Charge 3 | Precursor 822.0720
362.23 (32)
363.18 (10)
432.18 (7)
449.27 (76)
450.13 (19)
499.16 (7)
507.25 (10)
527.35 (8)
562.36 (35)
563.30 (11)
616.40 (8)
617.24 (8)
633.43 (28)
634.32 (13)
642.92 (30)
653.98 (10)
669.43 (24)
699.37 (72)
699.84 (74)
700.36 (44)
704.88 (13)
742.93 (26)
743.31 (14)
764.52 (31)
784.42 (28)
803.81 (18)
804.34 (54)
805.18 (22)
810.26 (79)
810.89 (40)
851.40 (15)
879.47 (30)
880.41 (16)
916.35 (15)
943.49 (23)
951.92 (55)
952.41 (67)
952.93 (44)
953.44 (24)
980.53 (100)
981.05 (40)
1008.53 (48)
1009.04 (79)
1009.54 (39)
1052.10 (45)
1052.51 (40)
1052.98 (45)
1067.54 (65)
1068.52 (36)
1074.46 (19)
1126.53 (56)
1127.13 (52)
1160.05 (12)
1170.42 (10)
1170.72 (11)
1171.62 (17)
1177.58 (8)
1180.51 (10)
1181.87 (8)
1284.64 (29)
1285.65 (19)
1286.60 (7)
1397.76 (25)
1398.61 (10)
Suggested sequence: WIAQGLSDADLNLSTDMAISNTK
Confidence: 99%
Could also be: none found
PTMs: none
Precursor mass error: -0.4 ppm
Share of listed intensity explained: 51%
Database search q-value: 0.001
Source protein: General transcription and DNA repair factor IIH helicase subunit XPD/RAD3 (RAD3, P06839)
Residues: 696-718
Neutral mass: 2463.194 Da
Marked peaks: [(980.53, "y9"), (449.27, "y4"), (699.84, "b13²⁺"), (952.41, "b18²⁺"), (1067.54, "y10"), (1008.53, "b19²⁺"), (1052.10, "b20²⁺"), (1068.52, "y10 iso1"), (562.36, "y5"), (362.23, "y3"), (764.52, "y7"), (642.92, "b12²⁺"), (879.47, "y8"), (1284.64, "b12"), (633.43, "y6"), (784.42, "b15-H2O²⁺"), (742.93, "b14²⁺"), (1397.76, "b13"), (669.43, "b6"), (450.13, "y4 iso1"), (1285.65, "b12 iso1"), (880.41, "y8 iso1"), (916.35, "b17²⁺"), (851.40, "b16²⁺"), (634.32, "y6 iso1"), (1170.72, "b11"), (563.30, "y5 iso1"), (1398.61, "b13 iso1"), (1180.51, "y11"), (363.18, "y3 iso1"), (616.40, "y6-NH3"), (499.16, "b4"), (432.18, "y4-NH3")]

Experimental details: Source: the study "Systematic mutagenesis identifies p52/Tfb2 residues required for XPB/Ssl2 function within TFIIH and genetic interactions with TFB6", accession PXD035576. Taxon: Saccharomyces cerevisiae. Sample details: material: Rad3-protein A immunoprecipitate (TFIIH) from whole-cell extract; medium: CSM minus leucine; extract: IgG pull-down, TEV elution, trypsin digest. The digesting enzyme was trypsin. Mass spectrometer used: Orbitrap Eclipse. Fragment masses are of low resolution, good to about 0.5 m/z.